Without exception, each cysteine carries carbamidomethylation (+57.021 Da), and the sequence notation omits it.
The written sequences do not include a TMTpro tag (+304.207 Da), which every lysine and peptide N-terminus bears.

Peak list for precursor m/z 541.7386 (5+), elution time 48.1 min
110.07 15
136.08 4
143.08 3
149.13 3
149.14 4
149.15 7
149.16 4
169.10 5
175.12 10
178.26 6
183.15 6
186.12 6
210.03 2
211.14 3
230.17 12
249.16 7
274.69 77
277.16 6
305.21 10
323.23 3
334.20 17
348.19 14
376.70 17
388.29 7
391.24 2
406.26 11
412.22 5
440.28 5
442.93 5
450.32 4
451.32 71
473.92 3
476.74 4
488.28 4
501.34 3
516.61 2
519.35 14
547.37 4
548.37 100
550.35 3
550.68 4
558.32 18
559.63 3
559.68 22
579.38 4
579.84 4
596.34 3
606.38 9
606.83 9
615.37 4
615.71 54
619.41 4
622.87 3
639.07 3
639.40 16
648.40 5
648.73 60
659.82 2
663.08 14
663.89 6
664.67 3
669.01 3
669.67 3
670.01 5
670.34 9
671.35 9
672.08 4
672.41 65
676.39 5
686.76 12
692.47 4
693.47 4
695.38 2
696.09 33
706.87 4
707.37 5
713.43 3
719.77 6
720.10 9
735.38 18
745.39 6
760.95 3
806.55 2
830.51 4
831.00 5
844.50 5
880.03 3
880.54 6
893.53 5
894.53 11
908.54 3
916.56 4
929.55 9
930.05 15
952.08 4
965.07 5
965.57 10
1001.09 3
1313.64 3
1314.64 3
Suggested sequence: TIPITREEKPAVAAAPK - 99%
Elemental formula: C104[13C]21H213N25[15N]6O33
Calculated monoisotopic mass: 2703.6469 Da
Precursor mass error: +3.6 ppm
Share of listed intensity explained: 56%
Bond coverage: 10 of 16
From protein: Alpha-crystallin B chain (Cryab, P23927)
Taxon: Mus musculus
Residues whose order the peaks leave open: P3-E8, P10-A11
Identified fragments:
451.32 → y1
548.37 → y2
274.69 → y2^2
619.41 → y3
406.26 → b1
519.35 → b2
622.87 → b8^2
559.68 → b9^3
615.71 → b11^3
648.73 → b12^3
672.41 → b13^3
696.09 → b14^3
719.77 → b15^3
929.55 → y12-17^2
501.34 → b2-18
830.51 → b9-17^2
143.08 → internal AA
169.10 → internal PA
183.15 → internal IP-28
211.14 → internal IP
305.21 → cleaved tag
720.10 → b15^3 M+1
930.05 → y12-17^2 M+1

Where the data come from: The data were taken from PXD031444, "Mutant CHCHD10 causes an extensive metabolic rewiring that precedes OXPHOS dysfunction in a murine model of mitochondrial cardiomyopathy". Species sampled: Mus musculus. Enzymatic digestion was performed using trypsin. The spectra come from Orbitrap Fusion Lumos, and fragmentation was by HCD.